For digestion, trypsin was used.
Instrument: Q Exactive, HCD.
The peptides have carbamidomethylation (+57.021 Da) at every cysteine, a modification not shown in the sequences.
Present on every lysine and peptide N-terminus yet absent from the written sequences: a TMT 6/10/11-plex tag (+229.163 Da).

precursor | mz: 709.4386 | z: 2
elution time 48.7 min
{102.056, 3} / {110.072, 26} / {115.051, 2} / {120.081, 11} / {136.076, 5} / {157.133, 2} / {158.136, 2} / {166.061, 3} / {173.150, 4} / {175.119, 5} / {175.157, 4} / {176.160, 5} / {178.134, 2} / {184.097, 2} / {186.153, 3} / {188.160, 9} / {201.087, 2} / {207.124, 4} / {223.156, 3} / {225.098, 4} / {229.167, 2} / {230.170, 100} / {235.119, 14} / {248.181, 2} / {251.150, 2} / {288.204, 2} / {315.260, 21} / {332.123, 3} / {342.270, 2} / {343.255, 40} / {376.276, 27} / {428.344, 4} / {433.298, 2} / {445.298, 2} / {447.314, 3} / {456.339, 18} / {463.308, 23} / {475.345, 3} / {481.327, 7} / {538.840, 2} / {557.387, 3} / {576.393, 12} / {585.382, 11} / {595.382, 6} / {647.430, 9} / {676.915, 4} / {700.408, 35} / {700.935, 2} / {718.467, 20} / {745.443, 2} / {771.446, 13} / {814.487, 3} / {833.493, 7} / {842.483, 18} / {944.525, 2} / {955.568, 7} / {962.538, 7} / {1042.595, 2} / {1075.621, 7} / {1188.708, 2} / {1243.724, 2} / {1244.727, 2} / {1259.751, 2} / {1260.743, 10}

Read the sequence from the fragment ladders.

With m/z 709.4386 and charge 2+, the precursor has a neutral mass of 1416.863 Da.

Take water plus a proton (19.018) as the start and read the y series from the C-terminus:
y1 376.276: +357.258 = K(+229.16)
y2 463.308: +87.032 = S
y3 576.393: +113.085 = L/I
y4 647.430: +71.037 = A
y5 718.467: +71.037 = A
y6 833.493: +115.026 = D
y7 962.538: +129.045 = E
y8 1075.621: +113.083 = L/I
Step from the last y ion to MH+: 342.25 = L/I with the terminal +229.16

b series from the N-terminal end, starting value H+ (1.007):
b1 343.255: +342.248 = L/I with the terminal +229.16
b2 456.339: +113.084 = L/I
b3 585.382: +129.043 = E
b4 700.408: +115.026 = D
b5 771.446: +71.038 = A
b6 842.483: +71.037 = A
b7 955.568: +113.085 = L/I
b8 1042.595: +87.027 = S
Going from the last b ion to the whole peptide (MH+ minus water): 357.26 = K(+229.16)

It matches LLEDAALSK, which is 1416.859 Da by calculation. The ladders do not distinguish L from I.

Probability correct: 0.99
Interpreted peaks:
mz,ion
230.170,cleaved tag
343.255,b1+
700.408,b4+
376.276,y1+
463.308,y2+
315.260,a1+
718.467,y5+
842.483,b6+
456.339,b2+
771.446,b5+
576.393,y3+
585.382,b3+
647.430,y4+
833.493,y6+
955.568,b7+
1075.621,y8+
962.538,y7+
428.344,a2+
102.056,immonium E
557.387,a3+
814.487,a6+
1042.595,b8+
445.298,y2-H2O+
944.525,y7-H2O+